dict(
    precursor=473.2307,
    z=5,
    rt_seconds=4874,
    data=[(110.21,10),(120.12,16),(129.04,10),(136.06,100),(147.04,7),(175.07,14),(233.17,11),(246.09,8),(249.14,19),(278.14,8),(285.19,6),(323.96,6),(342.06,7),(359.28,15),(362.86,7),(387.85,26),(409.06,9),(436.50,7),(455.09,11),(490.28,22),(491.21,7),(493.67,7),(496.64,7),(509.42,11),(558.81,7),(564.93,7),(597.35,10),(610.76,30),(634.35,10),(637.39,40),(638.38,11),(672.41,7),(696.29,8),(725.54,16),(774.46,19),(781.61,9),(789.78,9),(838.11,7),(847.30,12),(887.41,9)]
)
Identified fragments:
Imm-H 110.21
Imm-F 120.12
Imm-Y 136.06
y1 175.07
y2 246.09
a2 249.14
y3 359.28
y6++ 387.85
y4 490.28
y4 isotope 491.21
y14+++ 564.93
y15+++ 610.76
y16+++ 634.35
y5 637.39
y5 isotope 638.38
y12++ 725.54
y6 774.46
y13++ 789.78
y14-H2O++ 838.11
y14++ 847.30
y7 887.41
Interpretation: LYNAAHDQGMKDMLHFMIAR, 99%
Modifications: none; Formula: C103H160N30O28S3; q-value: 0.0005; Residues the ladder does not order: L1-A4, G9-M13

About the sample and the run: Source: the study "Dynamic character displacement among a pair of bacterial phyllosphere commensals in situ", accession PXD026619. The study covers Rhizobium sp. Leaf68 and Sphingomonas sp. Leaf257. Digestion protease: trypsin. Instrument: Orbitrap Fusion; fragmentation: HCD. Fragment m/z values are accurate only to about 0.5.